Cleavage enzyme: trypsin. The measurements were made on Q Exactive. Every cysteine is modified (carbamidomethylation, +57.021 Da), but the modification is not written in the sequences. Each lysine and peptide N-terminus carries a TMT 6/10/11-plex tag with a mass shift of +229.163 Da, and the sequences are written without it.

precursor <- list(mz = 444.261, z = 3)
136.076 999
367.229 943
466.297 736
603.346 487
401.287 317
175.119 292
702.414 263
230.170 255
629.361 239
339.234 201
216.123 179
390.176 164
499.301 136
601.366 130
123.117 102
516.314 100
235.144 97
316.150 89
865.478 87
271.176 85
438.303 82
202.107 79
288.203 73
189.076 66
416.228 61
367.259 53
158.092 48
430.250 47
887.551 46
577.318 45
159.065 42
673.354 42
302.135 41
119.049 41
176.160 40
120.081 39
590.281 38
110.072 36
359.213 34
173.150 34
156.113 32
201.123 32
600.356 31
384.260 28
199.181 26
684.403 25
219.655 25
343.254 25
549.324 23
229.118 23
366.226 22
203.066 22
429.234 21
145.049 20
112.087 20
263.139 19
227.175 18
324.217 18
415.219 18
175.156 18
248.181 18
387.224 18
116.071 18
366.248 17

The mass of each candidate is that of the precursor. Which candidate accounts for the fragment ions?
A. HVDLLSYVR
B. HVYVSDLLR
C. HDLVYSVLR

Answer: B (HVYVSDLLR).

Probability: 0.99
Explained peaks: imm H 110.07; imm R-NH3 112.09; imm Y 136.08; y1-NH3 158.09; y1 175.12; int LL-CO 199.18; int DL-CO 201.12; int SD 203.07; int LL 227.18; int DL 229.12; cleaved tag 230.17; int VY-CO 235.14; int VY 263.14; y2-NH3 271.18; y2 288.20; int VSD 302.14; int SDL 316.15; a1 339.23; b1 367.23; y3-NH3 384.26; y3 401.29; int VSDL 415.22; int SDLL 429.23; a2 438.30; b2 466.30; y4 516.31; a3 601.37; y5 603.35; b3 629.36; y6-H2O 684.40; y6 702.41; y7 865.48